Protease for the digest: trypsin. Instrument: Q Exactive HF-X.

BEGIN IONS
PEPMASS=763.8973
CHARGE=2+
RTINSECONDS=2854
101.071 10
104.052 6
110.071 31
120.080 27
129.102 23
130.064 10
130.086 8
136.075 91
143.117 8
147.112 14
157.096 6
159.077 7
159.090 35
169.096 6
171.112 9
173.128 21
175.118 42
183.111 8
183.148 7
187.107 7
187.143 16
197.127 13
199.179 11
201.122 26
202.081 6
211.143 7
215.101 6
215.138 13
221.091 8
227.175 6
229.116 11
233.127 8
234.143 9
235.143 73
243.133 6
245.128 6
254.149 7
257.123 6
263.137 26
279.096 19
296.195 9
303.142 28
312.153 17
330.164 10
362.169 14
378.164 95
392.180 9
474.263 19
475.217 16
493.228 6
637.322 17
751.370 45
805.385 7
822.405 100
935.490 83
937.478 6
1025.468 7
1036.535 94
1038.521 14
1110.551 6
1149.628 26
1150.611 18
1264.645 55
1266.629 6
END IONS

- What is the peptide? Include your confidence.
  VYDLTLANYGLER (prob. 99%)

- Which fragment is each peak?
  175.118 y1
474.263 y4
637.322 y5
751.370 y6
822.405 y7
935.490 y8
1036.535 y9
1149.628 y10
1264.645 y11
263.137 b2
378.164 b3
805.385 y7-NH3
245.128 b2-H2O
235.143 a2
143.117 int. GL-CO
171.112 int. GL
187.143 int. LT-CO
197.127 int. LT-H2O
201.122 int. DL-CO
215.138 int. LT
221.091 int. YG
229.116 int. DL
243.133 int. LE
279.096 int. YD
312.153 int. DLT-H2O
330.164 int. DLT
392.180 int. YDL
493.228 int. YDLT
136.075 imm(Y)

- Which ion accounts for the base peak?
  The peak at m/z 822.405 belongs to y7, i.e. the last 7 residues (ANYGLER), charge 1+.